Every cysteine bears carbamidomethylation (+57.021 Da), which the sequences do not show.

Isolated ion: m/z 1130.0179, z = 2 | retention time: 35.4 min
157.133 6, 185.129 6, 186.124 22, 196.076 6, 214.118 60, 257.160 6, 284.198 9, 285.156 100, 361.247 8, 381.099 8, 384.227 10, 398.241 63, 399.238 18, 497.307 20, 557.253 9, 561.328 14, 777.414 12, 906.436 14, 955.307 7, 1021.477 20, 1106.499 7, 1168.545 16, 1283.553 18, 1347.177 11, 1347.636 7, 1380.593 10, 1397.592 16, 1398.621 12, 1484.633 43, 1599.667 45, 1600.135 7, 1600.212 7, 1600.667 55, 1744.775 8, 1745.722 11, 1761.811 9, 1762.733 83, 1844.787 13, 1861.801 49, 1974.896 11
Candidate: NVAIVYDSNDFDQ(+0.98)SQ(+0.98)AETLK (prob. 0.98)
Modifications: deamidation on Q13 and deamidation on Q15
Precursor mass error: -0.6 ppm
Explained intensity: 85%
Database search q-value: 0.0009
Taxon: Ferrimicrobium acidiphilum
Neutral mass: 2258.021 Da
Marked peaks: 361.247: y3 | 561.328: y5 | 777.414: y7 | 906.436: y8 | 1021.477: y9 | 1168.545: y10 | 1283.553: y11 | 1397.592: y12 | 1484.633: y13 | 1599.667: y14 | 1762.733: y15 | 1861.801: y16 | 1974.896: y17 | 214.118: b2 | 285.156: b3 | 398.241: b4 | 497.307: b5 | 1380.593: y12-NH3 | 1745.722: y15-NH3 | 1844.787: y16-NH3 | 186.124: a2 | 257.160: a3 | 157.133: int(AI-CO) | 185.129: int(AI) | 284.198: int(VAI) | 1600.667: y14 13C

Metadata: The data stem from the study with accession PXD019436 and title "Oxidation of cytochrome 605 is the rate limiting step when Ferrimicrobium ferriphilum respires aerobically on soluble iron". Species: Ferrimicrobium acidiphilum DSM 19497. Sample details: strain: DSM 19497; material: cells. The sample was digested using trypsin. Note that the data were acquired on Orbitrap Fusion with HCD fragmentation.